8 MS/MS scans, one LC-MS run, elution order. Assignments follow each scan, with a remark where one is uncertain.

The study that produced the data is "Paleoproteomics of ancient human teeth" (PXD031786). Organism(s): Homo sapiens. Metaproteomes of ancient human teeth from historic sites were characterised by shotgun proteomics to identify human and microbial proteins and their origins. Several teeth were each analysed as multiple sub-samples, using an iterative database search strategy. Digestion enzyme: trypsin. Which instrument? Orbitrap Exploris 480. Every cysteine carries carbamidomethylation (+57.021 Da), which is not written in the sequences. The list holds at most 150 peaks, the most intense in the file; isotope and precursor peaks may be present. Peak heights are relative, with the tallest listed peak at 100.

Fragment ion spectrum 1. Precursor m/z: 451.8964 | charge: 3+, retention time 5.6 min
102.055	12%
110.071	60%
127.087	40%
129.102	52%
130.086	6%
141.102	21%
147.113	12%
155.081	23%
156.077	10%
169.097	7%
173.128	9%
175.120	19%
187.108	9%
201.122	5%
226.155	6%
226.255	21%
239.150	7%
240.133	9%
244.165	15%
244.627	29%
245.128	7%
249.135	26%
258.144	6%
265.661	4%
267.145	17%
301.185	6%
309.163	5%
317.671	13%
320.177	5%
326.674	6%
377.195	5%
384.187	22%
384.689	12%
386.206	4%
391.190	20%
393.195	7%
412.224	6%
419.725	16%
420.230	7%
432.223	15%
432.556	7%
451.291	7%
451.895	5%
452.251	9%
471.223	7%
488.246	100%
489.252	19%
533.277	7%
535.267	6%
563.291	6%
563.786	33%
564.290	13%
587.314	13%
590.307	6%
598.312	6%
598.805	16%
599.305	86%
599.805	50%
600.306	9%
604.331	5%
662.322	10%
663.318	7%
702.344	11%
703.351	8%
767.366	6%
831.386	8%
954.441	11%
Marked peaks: 175.12: y1 +R | 391.19: y3 +SE | 488.25: y4 +P | 244.63: y4++ | 587.31: y5 +V | 702.34: y6 +D | 831.39: y7 +E | 267.15: b2 +H(+15.99)I | 326.67: b5++ +QKE | 767.37: b6 +D | 384.19: b6++ | 471.22: y4-NH3 | 535.27: y9-H2O++ | 249.14: b2-H2O | 377.20: b3-H2O | 317.67: b5-H2O++ | 239.15: a2 | 451.90: prec+++ | 240.13: int. KE-H2O | 258.14: int. KE | 386.21: int. QKE | 102.06: imm. E | 110.07: imm. H | 245.13: y4++ iso1 | 384.69: b6++ iso1 | 489.25: y4 iso1 | 703.35: y6 iso1
Potential peptides:
#1 H(+15.99)IQKEDVPSER (moderate)
Precursor neutral mass: 1352.667 Da

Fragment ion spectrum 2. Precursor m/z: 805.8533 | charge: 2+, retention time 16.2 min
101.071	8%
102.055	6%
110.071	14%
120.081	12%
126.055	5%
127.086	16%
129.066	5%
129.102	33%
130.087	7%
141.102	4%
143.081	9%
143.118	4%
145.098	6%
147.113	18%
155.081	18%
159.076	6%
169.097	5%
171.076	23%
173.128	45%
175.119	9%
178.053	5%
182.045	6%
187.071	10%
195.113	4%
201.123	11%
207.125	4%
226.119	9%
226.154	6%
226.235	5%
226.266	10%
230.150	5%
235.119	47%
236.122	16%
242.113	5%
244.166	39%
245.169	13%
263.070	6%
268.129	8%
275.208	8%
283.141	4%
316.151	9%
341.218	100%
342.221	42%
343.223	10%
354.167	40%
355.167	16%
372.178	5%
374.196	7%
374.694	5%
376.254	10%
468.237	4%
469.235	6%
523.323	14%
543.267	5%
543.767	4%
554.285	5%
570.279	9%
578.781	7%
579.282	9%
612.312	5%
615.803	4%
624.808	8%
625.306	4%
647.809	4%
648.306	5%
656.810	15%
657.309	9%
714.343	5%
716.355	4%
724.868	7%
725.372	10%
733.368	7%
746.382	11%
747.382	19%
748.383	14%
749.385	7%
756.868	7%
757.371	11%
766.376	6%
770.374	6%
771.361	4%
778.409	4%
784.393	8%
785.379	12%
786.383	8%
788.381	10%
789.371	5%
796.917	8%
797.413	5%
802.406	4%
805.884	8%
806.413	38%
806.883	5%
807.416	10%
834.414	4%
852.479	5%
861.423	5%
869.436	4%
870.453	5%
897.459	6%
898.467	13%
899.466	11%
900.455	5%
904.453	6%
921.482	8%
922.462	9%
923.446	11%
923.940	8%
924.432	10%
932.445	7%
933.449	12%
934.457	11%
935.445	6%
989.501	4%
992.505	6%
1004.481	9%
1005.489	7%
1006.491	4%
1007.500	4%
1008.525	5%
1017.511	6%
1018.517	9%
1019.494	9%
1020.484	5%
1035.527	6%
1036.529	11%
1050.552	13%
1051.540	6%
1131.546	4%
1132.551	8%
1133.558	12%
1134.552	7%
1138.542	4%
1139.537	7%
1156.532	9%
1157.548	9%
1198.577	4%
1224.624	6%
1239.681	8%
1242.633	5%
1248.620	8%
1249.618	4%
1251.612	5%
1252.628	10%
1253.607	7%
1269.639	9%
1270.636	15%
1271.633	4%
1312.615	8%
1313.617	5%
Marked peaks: 147.11: y1 +K | 275.21: y2 +K | 376.25: y3 +T | 523.32: y4 +F | 852.48: y7 +TEV | 201.12: b2 +TV | 316.15: b3 +D | 129.10: y1-H2O | 130.09: y1-NH3 | 1050.55: y9-H3PO4 | 1312.62: y11-H3PO4 | 656.81: y11-H3PO4++ | 173.13: a2 | 756.87: prec-H3PO4++ | 102.06: imm. E | 120.08: imm. F | 657.31: y11-H3PO4++ iso1 | 757.37: prec-H3PO4++ iso1 | 1313.62: y11-H3PO4 iso1
Potential peptides:
#1 TVDM(+15.99)ES(+79.97)TEVFTKK (moderate)
#2 TVDM(+15.99)EST(+79.97)EVFTKK (very weak)
The site of the modification is ambiguous.
Protein match: Alpha-S2-casein (CSN1S2, P02663) | Taxon: Bos taurus | Precursor neutral mass: 1609.692 Da

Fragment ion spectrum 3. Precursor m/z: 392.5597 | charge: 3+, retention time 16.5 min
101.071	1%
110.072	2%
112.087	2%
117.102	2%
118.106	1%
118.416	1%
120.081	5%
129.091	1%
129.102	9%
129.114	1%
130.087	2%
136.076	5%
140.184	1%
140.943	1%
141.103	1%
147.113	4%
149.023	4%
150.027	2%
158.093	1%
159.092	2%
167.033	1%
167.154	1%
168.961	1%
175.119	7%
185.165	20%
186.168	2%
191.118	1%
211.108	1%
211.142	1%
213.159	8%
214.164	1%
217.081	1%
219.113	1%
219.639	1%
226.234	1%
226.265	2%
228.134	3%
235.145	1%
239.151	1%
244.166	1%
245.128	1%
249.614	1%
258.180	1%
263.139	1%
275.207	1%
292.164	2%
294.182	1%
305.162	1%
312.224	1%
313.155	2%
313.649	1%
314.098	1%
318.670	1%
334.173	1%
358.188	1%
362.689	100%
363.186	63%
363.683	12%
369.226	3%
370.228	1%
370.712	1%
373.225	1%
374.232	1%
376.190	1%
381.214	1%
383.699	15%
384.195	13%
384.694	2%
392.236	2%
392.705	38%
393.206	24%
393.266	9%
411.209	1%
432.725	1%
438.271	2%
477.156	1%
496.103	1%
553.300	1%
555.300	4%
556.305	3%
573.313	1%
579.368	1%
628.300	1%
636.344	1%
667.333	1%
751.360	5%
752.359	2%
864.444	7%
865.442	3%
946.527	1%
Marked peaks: 147.11: y1 +K | 275.21: y2 +K | 438.27: y3 +Y | 219.64: y3++ | 553.30: y4 +D | 318.67: y5++ +T(-18.01) | 751.36: y6 +D | 864.44: y7 +L | 432.73: y7++ | 213.16: b2 +VL | 312.22: b3 +V | 129.10: y1-H2O | 130.09: y1-NH3 | 258.18: y2-NH3 | 185.17: a2 | 136.08: imm. Y | 186.17: a2 iso1 | 214.16: b2 iso1 | 752.36: y6 iso1 | 865.44: y7 iso1
Potential peptides:
#1 VLVLDT(-18.01)DYKK (very weak)
#2 VLVLDTD(-18.01)YKK (very weak)
#3 VLVLD(-18.01)TDYKK (very weak)
The site of the modification is ambiguous.
Precursor neutral mass: 1174.657 Da

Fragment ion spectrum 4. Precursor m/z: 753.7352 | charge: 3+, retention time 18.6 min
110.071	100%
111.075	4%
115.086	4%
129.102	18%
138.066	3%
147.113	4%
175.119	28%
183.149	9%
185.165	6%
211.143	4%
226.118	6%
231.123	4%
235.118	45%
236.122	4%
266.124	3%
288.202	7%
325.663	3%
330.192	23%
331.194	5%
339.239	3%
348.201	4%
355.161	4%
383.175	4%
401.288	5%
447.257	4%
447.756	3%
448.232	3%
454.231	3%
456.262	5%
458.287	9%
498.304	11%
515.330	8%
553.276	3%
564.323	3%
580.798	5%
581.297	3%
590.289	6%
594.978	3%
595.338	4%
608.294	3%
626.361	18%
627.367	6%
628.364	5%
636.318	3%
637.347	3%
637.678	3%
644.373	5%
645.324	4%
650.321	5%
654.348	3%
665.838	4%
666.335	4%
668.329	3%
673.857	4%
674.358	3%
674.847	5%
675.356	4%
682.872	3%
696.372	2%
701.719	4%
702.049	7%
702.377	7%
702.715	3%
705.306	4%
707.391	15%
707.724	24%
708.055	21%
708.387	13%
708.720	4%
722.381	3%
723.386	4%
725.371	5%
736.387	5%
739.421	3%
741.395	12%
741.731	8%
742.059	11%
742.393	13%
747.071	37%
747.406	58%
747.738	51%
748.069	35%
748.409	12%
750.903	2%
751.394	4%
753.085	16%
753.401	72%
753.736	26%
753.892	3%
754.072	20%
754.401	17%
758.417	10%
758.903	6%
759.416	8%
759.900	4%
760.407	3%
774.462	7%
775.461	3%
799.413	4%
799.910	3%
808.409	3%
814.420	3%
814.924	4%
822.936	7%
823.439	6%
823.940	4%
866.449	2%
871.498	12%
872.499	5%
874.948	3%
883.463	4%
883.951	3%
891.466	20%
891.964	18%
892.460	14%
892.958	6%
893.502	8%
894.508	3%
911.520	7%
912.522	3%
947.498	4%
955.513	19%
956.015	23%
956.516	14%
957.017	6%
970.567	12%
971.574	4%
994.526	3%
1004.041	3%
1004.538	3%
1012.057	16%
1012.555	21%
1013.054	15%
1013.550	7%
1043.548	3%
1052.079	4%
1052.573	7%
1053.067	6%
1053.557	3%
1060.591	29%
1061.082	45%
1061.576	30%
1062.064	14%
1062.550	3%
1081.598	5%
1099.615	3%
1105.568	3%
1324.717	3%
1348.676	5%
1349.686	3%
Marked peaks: none
Potential peptides: none found
Precursor neutral mass: 2258.184 Da

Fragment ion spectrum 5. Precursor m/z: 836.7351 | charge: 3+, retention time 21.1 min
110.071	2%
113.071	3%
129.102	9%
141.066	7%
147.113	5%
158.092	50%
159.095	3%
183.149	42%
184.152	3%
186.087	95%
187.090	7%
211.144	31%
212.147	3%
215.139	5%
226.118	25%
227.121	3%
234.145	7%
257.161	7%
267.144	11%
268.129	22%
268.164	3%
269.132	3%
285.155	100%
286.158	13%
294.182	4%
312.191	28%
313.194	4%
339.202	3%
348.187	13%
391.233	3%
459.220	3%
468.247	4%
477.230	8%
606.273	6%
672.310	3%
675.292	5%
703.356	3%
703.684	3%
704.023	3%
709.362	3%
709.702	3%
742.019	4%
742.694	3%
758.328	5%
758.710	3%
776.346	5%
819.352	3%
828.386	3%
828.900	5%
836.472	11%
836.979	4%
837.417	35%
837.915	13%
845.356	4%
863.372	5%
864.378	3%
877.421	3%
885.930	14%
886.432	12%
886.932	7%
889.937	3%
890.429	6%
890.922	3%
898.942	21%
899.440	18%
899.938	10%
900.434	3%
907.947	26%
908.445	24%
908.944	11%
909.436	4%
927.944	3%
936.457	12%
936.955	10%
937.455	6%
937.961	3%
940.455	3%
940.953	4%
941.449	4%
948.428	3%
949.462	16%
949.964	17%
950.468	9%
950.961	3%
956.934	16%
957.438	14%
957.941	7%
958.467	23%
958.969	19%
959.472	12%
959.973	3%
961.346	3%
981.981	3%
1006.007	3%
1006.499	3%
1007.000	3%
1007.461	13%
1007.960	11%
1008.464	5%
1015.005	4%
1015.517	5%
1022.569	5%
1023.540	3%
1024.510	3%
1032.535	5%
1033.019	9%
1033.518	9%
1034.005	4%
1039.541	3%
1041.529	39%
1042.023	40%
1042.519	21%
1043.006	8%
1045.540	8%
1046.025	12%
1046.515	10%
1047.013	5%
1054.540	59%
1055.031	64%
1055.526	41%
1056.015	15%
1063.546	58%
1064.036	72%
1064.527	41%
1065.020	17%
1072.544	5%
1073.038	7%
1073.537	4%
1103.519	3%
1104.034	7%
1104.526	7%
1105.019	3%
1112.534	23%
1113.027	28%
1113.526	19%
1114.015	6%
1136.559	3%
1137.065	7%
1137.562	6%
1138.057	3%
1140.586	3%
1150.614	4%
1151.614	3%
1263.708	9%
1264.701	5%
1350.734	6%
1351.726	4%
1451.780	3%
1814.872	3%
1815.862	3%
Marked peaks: 147.11: y1 +K | 234.15: y2 +S | 348.19: y3 +N | 477.23: y4 +E | 606.27: y5 +E | 961.35: y8 +STS(+79.97) | 956.93: y16++ | 1007.46: y17++ +T | 1112.53: y19++ +PI | 742.02: y19+++ | 186.09: b2 +NA | 285.16: b3 +V | 129.10: y1-H2O | 459.22: y4-H2O | 675.29: y6-H3PO4 | 776.35: y7-H3PO4 | 863.37: y8-H3PO4 | 1814.87: y16-H3PO4 | 907.95: y16-H3PO4++ | 948.43: y16-NH3++ | 958.47: y17-H3PO4++ | 1015.01: y18-H3PO4++ | 1063.55: y19-H3PO4++ | 1103.52: y19-H2O++ | 267.14: b3-H2O | 268.13: b3-NH3 | 158.09: a2 | 257.16: a3 | 183.15: int. PI-CO | 211.14: int. PI | 215.14: int. IT | 268.16: int. AVP | 294.18: int. PIT-H2O | 312.19: int. PIT | 159.10: a2 iso1 | 184.15: int. PI-CO iso1 | 187.09: b2 iso1 | 212.15: int. PI iso1 | 269.13: b3-NH3 iso1 | 286.16: b3 iso1 | 313.19: int. PIT iso1 | 864.38: y8-H3PO4 iso1 | 908.45: y16-H3PO4++ iso1 | 908.94: y16-H3PO4++ iso2 | 957.44: y16++ iso1 | 957.94: y16++ iso2 | 958.97: y17-H3PO4++ iso1 | 959.47: y17-H3PO4++ iso2 | 959.97: y17-H3PO4++ iso3 | 1007.96: y17++ iso1 | 1008.46: y17++ iso2 | 1113.03: y19++ iso1 | 1113.53: y19++ iso2 | 1815.86: y16-H3PO4 iso1
Potential peptides:
#1 NAVPITPTLNREQLSTS(+79.97)EENSK (weak)
#2 NAVPITPTLNREQLS(+79.97)TSEENSK (very weak)
#3 NAVPITPTLNREQLST(+79.97)SEENSK (very weak)
The site of the modification is ambiguous.
Protein match: Alpha-S2-casein (CSN1S2, P02663) | Taxon: Bos taurus | Precursor neutral mass: 2507.183 Da

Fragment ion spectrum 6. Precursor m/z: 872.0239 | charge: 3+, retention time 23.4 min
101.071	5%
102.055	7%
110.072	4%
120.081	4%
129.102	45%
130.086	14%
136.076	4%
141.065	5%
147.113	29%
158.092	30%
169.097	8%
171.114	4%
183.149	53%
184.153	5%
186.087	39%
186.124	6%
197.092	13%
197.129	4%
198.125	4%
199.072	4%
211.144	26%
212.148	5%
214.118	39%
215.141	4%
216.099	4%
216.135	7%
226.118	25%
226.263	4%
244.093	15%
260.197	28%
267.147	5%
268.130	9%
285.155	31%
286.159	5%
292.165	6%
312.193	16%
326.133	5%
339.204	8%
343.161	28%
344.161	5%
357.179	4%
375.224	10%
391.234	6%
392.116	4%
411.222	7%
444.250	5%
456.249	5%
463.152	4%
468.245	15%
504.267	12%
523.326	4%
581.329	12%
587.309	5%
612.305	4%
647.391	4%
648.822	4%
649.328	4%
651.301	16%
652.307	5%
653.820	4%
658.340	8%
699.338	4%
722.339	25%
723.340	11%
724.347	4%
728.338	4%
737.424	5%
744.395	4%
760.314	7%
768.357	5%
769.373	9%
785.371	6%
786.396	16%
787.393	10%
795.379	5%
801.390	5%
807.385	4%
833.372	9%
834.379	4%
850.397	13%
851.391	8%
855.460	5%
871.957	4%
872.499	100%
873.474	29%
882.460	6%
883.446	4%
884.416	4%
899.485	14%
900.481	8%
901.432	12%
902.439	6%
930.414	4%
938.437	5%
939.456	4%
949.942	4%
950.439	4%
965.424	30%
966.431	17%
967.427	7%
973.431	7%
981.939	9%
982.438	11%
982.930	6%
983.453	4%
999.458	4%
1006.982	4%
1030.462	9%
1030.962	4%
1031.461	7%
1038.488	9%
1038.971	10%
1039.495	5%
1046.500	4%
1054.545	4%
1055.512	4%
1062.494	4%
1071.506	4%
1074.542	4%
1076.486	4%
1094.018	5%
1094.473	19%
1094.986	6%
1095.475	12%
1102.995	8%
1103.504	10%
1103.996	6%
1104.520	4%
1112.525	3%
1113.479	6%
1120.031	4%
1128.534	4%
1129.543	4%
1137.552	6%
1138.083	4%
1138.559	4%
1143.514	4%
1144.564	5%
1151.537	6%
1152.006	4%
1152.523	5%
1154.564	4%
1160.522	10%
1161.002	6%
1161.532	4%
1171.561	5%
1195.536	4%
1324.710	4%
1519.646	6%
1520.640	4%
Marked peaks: 147.11: y1 +K | 260.20: y2 +I | 375.22: y3 +D | 504.27: y4 +E | 651.30: y5 +M(+15.99) | 722.34: y6 +A | 850.40: y7 +Q | 965.42: y8 +D | 1094.47: y9 +E | 214.12: b2 +VN | 343.16: b3 +E | 456.25: b4 +L | 786.40: b7 +SKD | 899.49: b8 +I | 129.10: y1-H2O | 130.09: y1-NH3 | 658.34: y6-CH4SO | 833.37: y7-NH3 | 901.43: y8-CH4SO | 1030.46: y9-CH4SO | 197.09: b2-NH3 | 326.13: b3-NH3 | 769.37: b7-NH3 | 882.46: b8-NH3 | 1154.56: b11-H3PO4 | 186.12: a2 | 357.18: int. NEL | 463.15: int. AM(+15.99)ED | 101.07: imm. Q | 102.06: imm. E | 344.16: b3 iso1 | 652.31: y5 iso1 | 723.34: y6 iso1 | 724.35: y6 iso2 | 787.39: b7 iso1 | 834.38: y7-NH3 iso1 | 900.48: b8 iso1 | 902.44: y8-CH4SO iso1 | 966.43: y8 iso1 | 967.43: y8 iso2 | 1031.46: y9-CH4SO iso1 | 1095.48: y9 iso1
Potential peptides:
#1 VNELSKDIGS(+79.97)ES(+79.97)TEDQAM(+15.99)EDIK (moderate)
#2 VNELSKDIGS(+79.97)EST(+79.97)EDQAM(+15.99)EDIK (very weak)
The site of the modification is ambiguous.
Protein match: Alpha-S1-casein (CSN1S1, P02662) | Taxon: Bos taurus | Precursor neutral mass: 2613.050 Da

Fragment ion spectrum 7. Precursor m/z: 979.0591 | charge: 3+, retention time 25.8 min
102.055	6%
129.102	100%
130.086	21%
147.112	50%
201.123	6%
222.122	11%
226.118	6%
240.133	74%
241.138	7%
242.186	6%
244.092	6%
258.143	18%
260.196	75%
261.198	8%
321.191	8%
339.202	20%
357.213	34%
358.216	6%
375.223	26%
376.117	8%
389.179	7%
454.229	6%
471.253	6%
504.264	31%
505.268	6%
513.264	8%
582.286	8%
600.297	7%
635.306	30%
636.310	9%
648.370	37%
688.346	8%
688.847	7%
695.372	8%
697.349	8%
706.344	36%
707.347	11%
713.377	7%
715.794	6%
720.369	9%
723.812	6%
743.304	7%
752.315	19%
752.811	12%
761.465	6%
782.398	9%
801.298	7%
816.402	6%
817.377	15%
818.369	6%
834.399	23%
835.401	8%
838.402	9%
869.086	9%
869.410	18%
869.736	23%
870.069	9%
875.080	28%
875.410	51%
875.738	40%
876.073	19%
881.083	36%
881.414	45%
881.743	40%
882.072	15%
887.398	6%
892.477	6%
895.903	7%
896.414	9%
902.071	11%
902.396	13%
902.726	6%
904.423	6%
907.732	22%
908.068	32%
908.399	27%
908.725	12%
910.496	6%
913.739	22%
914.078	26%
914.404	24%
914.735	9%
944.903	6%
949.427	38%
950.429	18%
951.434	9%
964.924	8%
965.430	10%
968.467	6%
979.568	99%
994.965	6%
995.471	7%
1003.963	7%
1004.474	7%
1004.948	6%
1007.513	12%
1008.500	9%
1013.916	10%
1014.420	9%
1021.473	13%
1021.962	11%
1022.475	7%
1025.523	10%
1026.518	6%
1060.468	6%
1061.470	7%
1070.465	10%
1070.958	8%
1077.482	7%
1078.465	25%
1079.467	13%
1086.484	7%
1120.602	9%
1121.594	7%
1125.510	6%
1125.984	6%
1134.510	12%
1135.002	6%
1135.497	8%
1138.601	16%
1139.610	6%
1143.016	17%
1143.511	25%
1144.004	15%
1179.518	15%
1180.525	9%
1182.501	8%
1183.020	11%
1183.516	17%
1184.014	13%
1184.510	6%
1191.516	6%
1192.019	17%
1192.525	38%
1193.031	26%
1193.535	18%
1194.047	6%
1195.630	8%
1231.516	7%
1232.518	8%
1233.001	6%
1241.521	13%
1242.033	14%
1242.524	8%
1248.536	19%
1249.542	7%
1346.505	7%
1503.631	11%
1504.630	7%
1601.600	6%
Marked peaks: 147.11: y1 +K | 260.20: y2 +I | 375.22: y3 +D | 504.26: y4 +E | 635.31: y5 +M | 706.34: y6 +A | 834.40: y7 +Q | 949.43: y8 +D | 1078.47: y9 +E | 1179.52: y10 +T | 1346.51: y11 +S(+79.97) | 258.14: b2 +EK | 357.21: b3 +V | 471.25: b4 +N | 600.30: b5 +E | 713.38: b6 +L | 129.10: y1-H2O | 130.09: y1-NH3 | 242.19: y2-H2O | 817.38: y7-NH3 | 1060.47: y9-H2O | 1248.54: y11-H3PO4 | 1601.60: y14-H3PO4 | 801.30: y14-H3PO4++ | 240.13: b2-H2O | 339.20: b3-H2O | 454.23: b4-NH3 | 582.29: b5-H2O | 695.37: b6-H2O | 782.40: b7-H3PO4 | 910.50: b8-H3PO4 | 1025.52: b9-H3PO4 | 513.26: b9-H3PO4++ | 1138.60: b10-H3PO4 | 1195.63: b11-H3PO4 | 102.06: a1 | 244.09: int. NE | 376.12: int. MED | 241.14: b2-H2O iso1 | 261.20: y2 iso1 | 358.22: b3 iso1 | 505.27: y4 iso1 | 636.31: y5 iso1 | 707.35: y6 iso1 | 835.40: y7 iso1 | 950.43: y8 iso1 | 951.43: y8 iso2 | 1026.52: b9-H3PO4 iso1 | 1061.47: y9-H2O iso1 | 1079.47: y9 iso1 | 1139.61: b10-H3PO4 iso1 | 1180.53: y10 iso1 | 1249.54: y11-H3PO4 iso1
Potential peptides:
#1 EKVNELS(+79.97)KDIGS(+79.97)ES(+79.97)TEDQAMEDIK (strong)
Elemental formula: C110H186N29O56P3S | Protein match: Alpha-S1-casein (CSN1S1, P02662) | Taxon: Bos taurus | Precursor neutral mass: 2934.155 Da | Stretches of unproven order: E1-K2, S7-E13

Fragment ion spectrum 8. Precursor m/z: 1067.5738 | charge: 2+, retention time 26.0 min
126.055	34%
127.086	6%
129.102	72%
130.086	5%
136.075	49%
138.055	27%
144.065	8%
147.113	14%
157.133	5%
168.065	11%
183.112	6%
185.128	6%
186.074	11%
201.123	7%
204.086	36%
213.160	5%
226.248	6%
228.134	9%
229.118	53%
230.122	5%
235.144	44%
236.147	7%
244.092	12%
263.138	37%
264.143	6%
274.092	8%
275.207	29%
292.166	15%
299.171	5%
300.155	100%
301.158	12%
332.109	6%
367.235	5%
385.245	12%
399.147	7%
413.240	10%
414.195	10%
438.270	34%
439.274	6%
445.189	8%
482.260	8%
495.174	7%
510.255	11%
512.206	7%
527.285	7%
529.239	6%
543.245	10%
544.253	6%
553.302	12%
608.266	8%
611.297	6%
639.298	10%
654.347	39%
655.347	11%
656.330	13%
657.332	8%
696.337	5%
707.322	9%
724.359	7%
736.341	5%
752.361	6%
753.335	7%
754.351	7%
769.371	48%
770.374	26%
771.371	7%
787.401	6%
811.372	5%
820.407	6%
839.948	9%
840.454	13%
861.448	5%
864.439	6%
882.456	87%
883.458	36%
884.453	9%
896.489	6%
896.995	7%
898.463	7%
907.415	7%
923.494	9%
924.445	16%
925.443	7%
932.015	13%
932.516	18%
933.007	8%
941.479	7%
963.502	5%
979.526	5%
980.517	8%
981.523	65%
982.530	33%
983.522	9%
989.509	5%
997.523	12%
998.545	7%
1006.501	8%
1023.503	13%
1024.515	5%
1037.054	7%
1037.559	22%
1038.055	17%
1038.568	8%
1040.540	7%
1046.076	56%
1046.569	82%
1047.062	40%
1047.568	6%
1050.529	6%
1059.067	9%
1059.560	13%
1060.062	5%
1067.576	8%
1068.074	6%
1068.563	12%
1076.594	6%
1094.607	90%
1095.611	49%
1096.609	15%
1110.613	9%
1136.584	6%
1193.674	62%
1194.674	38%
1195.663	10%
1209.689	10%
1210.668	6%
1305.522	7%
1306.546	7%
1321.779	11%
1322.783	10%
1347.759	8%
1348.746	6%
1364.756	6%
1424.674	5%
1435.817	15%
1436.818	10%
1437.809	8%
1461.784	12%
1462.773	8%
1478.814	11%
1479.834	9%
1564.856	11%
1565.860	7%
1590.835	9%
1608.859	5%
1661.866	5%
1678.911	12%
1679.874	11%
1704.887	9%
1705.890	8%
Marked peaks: 147.11: y1 +K | 275.21: y2 +K | 438.27: y3 +Y | 553.30: y4 +D | 654.35: y5 +T | 769.37: y6 +D | 882.46: y7 +L | 981.52: y8 +V | 1094.61: y9 +L | 1193.67: y10 +V | 1478.81: y12 +NK(+43.01) | 861.45: y14++ +NE | 229.12: b2 +ID | 300.16: b3 +A | 413.24: b4 +L | 527.29: b5 +N | 656.33: b6 +E | 1040.54: b9 +NK(+43.01)V | 129.10: y1-H2O | 130.09: y1-NH3 | 864.44: y7-H2O | 1076.59: y9-H2O | 1461.78: y12-NH3 | 1590.84: y13-NH3 | 1704.89: y14-NH3 | 510.26: b5-NH3 | 639.30: b6-NH3 | 752.36: b7-H2O | 753.34: b7-NH3 | 924.45: b8-NH3 | 1023.50: b9-NH3 | 1136.58: b10-NH3 | 1347.76: b12-H2O | 201.12: a2 | 385.25: a4 | 1059.07: prec-NH3++ | 1067.58: prec++ | 157.13: int. AL-CO | 185.13: int. AL | 213.16: int. VL | 228.13: int. LN | 244.09: int. NE | 292.17: int. YK | 299.17: int. ALN | 332.11: int. DTD | 414.20: int. DALN | 445.19: int. LDTD | 495.17: int. DTDY | 529.24: int. NENK(+43.01) | 136.08: imm. Y | 230.12: b2 iso1 | 301.16: b3 iso1 | 439.27: y3 iso1 | 655.35: y5 iso1 | 657.33: b6 iso1 | 770.37: y6 iso1 | 771.37: y6 iso2 | 883.46: y7 iso1 | 925.44: b8-NH3 iso1 | 982.53: y8 iso1 | 1024.52: b9-NH3 iso1 | 1059.56: prec-NH3++ iso1 | 1060.06: prec-NH3++ iso2 | 1068.07: prec++ iso1 | 1095.61: y9 iso1 | 1096.61: y9 iso2 | 1194.67: y10 iso1 | 1705.89: y14-NH3 iso1
Potential peptides:
#1 IDALNENK(+43.01)VLVLDTDYKK (strong)
Elemental formula: C94H156N24O32 | Protein match: Beta-lactoglobulin (LGB, P02754) | Taxon: Bos taurus | Precursor neutral mass: 2133.133 Da | Stretches of unproven order: I1-D2, N7-K8